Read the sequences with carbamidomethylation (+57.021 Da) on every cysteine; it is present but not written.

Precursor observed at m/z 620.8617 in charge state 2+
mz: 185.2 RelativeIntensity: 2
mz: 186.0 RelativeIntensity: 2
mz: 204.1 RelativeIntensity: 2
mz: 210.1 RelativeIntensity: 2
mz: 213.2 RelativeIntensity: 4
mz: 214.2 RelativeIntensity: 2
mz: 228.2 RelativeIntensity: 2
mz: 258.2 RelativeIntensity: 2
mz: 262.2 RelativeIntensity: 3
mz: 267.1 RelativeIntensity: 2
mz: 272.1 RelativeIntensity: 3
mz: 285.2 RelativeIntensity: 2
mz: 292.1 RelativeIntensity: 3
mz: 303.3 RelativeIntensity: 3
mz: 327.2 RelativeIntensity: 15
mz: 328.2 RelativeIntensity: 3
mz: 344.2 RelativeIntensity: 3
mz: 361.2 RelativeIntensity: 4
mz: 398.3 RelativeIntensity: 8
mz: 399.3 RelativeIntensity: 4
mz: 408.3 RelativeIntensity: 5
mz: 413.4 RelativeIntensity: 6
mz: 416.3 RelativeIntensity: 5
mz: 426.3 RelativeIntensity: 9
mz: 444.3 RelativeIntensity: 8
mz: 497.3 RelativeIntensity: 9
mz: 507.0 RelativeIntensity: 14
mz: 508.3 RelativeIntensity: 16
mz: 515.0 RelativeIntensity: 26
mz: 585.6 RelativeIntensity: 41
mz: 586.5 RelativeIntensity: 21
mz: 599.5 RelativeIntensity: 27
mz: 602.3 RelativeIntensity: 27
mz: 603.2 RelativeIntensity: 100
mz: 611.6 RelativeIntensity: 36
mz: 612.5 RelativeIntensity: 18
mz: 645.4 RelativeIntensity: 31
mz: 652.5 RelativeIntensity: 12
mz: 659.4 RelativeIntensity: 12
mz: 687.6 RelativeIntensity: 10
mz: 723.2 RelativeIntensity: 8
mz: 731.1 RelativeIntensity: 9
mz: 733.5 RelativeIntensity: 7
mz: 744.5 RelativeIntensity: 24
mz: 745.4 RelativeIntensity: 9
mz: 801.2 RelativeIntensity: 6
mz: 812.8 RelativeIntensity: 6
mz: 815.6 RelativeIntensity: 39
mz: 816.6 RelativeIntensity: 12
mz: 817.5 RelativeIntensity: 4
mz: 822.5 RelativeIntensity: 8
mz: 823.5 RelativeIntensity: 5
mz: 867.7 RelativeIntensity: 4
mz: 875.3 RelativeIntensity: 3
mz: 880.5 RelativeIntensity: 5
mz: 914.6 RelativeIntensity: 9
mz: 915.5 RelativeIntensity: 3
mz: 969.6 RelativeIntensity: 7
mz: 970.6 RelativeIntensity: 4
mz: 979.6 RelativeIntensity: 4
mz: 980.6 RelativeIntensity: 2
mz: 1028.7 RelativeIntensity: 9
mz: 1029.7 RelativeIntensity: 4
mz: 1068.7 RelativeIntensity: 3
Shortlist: {"VLNVAVHFVSR": "confident"}
Modifications: none
Theoretical neutral mass: 1239.7088 Da
Intensity explained: 42%
Bond coverage: 8 of 10
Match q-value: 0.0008
Protein: Transcription factor PDR1 (PDR1, P12383)
Position in protein: 493-503
Measured neutral mass: 1239.709 Da
Peaks accounted for: y7 at 815.6, precursor-H2O++ at 611.6, y5 at 645.4, y9++ at 515.0, y6 at 744.5, y4 at 508.3, b3 at 327.2, y7 iso1 at 816.6, b5 at 497.3, y9 at 1028.7, y8 at 914.6, b4 at 426.3, y6 iso1 at 745.4, a4 at 398.3, b7 at 733.5, b8 at 880.5, y3 at 361.2, b9 at 979.6, b2 at 213.2, y9 iso1 at 1029.7, y2 at 262.2, y8 iso1 at 915.5, y3-NH3 at 344.2, a2 at 185.2, b9 iso1 at 980.6

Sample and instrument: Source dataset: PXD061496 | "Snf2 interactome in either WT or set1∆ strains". Material from Saccharomyces cerevisiae was analysed. Recorded for this sample: material: Snf2-GFP affinity purification; extract: GFP nanobody pull-down, in-gel trypsin digest. The protein sample was treated with trypsin for digestion. The peptides were measured on Orbitrap Fusion. Fragment tolerance: 0.5 m/z.